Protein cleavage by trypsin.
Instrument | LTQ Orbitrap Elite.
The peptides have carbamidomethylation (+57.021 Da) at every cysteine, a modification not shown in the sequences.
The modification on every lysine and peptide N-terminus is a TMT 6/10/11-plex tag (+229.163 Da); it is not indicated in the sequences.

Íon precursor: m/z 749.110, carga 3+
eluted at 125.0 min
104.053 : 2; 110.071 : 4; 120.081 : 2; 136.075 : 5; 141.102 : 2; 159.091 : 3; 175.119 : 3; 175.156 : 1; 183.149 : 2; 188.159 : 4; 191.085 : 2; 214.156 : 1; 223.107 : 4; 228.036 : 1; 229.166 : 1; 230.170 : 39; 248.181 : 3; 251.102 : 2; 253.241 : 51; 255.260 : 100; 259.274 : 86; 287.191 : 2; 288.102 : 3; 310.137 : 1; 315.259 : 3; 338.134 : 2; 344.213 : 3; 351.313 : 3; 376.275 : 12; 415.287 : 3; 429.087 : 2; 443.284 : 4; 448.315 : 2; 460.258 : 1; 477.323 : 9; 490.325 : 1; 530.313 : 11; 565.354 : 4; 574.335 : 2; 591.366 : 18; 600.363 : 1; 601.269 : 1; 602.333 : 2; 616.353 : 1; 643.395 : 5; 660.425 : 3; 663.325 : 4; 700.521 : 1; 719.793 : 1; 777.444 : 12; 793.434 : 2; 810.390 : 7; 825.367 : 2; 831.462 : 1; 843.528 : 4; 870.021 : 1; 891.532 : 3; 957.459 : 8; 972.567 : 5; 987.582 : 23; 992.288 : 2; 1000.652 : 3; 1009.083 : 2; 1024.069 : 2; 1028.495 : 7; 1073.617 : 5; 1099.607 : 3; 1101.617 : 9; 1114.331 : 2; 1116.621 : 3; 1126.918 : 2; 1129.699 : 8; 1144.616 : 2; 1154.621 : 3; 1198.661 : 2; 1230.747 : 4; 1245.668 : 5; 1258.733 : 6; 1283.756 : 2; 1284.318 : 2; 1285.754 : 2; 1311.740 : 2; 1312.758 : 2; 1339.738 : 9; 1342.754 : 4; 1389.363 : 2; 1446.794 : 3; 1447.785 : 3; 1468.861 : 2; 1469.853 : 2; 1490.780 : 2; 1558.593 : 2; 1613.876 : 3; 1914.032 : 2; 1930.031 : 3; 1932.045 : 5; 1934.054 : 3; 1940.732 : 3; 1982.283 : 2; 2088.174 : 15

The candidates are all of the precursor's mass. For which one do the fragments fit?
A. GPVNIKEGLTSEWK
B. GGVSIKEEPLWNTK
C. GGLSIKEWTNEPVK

Candidate B, GGVSIKEEPLWNTK. How many b and y ions does each candidate match? 2 for A, 17 for B and 3 for C.

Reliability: very strong
Fragment ions: 159.091 immonium W; 230.170 cleaved tag; 287.191 b1+; 344.213 b2+; 376.275 y1+; 415.287 a3+; 443.284 b3+; 477.323 y2+; 530.313 b4+; 565.354 b7++; 574.335 y3-NH3+; 591.366 y3+; 616.353 int. KEE; 643.395 b5+; 777.444 y4+; 987.582 y6+; 1000.652 b6+; 1099.607 y7-NH3+; 1116.621 y7+; 1129.699 b7+; 1230.747 a8+; 1245.668 y8+; 1258.733 b8+; 1468.861 b10+; 1469.853 b10+ 13C